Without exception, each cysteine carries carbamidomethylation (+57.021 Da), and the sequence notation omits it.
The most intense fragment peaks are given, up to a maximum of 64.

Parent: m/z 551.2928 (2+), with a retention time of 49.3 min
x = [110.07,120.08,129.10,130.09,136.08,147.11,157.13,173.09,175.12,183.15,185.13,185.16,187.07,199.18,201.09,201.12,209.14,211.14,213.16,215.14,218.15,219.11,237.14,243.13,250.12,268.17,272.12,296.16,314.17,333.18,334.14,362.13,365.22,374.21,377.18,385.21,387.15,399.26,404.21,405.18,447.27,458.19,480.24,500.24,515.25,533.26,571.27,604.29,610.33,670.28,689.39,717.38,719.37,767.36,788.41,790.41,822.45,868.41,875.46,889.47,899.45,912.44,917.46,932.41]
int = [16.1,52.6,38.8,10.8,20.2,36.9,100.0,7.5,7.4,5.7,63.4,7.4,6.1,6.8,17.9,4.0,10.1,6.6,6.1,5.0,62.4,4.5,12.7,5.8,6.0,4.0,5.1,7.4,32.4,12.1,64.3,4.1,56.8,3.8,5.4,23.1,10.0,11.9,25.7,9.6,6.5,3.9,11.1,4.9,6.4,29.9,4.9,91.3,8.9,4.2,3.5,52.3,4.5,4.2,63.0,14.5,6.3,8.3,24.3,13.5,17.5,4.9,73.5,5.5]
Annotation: 157.13 a2 | 604.29 y6 | 917.46 y9 | 185.13 b2 | 788.41 y8 | 218.15 y2 | 717.38 y7 | 129.10 y1-18 | 147.11 y1 | 314.17 b3 | 533.26 y5 | 404.21 y4 | 385.21 b4 | 201.09 int EA | 899.45 y9-18 | 333.18 y3 | 130.09 y1-17 | 387.15 int AEAD | 173.09 int EA-28 | 296.16 b3-18 | 515.25 y5-18 | 187.07 int AD | 243.13 int LE | 272.12 int AEA | 215.14 int LE-28 | 201.12 y2-17
Proposed sequence: ALEAIAEADAK (99%)
Mods: none
Molecular formula: C47H80N12O18
Mass error: -0.3 ppm
Explained intensity: 64%
Bond coverage: 9 of 10
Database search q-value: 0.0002
Neutral mass: 1100.571 Da
Cleavage: one end was not made by the enzyme

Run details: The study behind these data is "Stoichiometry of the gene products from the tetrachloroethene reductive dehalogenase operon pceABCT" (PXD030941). The protease used was trypsin. Run on Orbitrap Exploris 480.